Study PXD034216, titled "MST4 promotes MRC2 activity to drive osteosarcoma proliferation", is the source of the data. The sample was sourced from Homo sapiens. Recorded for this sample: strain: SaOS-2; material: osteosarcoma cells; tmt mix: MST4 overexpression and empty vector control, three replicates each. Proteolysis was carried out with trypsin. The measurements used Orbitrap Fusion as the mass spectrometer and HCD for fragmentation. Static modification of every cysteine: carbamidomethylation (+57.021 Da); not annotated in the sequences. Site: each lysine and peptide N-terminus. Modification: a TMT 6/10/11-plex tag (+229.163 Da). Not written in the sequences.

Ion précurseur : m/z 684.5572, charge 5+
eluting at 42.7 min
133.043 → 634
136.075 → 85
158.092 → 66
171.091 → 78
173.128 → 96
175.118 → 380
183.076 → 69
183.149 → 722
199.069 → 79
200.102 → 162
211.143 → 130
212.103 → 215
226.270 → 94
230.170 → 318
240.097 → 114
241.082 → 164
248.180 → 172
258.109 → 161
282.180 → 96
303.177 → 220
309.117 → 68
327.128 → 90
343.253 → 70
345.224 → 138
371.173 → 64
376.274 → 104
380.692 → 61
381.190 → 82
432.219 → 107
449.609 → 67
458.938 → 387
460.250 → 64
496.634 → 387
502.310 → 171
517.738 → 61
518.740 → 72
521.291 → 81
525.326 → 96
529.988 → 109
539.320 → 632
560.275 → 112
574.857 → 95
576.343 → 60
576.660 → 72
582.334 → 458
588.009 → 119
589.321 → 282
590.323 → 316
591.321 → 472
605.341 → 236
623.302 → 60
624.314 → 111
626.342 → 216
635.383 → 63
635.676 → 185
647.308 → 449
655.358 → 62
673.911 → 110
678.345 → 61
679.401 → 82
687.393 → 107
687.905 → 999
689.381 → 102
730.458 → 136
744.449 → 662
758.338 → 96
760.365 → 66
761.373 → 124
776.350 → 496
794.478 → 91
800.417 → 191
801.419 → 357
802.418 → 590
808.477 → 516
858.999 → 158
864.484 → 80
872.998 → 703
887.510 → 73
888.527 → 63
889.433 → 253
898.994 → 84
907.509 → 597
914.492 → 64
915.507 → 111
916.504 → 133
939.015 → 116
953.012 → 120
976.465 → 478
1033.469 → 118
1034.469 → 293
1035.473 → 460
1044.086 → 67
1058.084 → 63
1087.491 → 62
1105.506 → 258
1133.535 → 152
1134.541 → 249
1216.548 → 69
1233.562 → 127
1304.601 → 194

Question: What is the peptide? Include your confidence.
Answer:
  RAPLRPEVPEIQECPIAQESLESQEQR 99%

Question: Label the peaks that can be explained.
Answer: {"y1": 175.118, "y2": 303.177, "y3": 432.219, "y4": 560.275, "y5": 647.308, "y6": 776.350, "y7": 889.433, "y8": 976.465, "y9": 1105.506, "y10": 1233.562, "y11": 1304.601, "y18 2+": 1087.491, "b7 2+": 525.326, "b8 2+": 574.857, "b10 2+": 687.905, "b10 3+": 458.938, "b11 2+": 744.449, "b11 3+": 496.634, "b12 2+": 808.477, "b12 3+": 539.320, "b13 2+": 872.998, "b13 3+": 582.334, "b14 2+": 953.012, "b14 3+": 635.676, "b16 2+": 1058.084, "y1-NH3": 158.092, "y6-H2O": 758.338, "y10-NH3": 1216.548, "b13-NH3 2+": 864.484, "int(PL-CO)": 183.149, "int(AQ)": 200.102, "int(PL)": 211.143, "int(QE-H2O)": 240.097, "int(QE)": 258.109, "int(APL)": 282.180, "int(CPI)": 371.173, "imm. C(cam)": 133.043, "cleaved tag": 230.170}

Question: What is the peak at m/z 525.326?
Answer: m/z: 525.326 | Ion: b7 2+ | Description: the first 7 residues (RAPLRPE), charge 2+

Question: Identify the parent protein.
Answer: Gem-associated protein 7 (GEMIN7, Q9H840), residues 31 to 57.

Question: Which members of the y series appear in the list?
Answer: y1, y2, y3, y4, y5, y6, y7, y8, y9, y10, y11 and y18.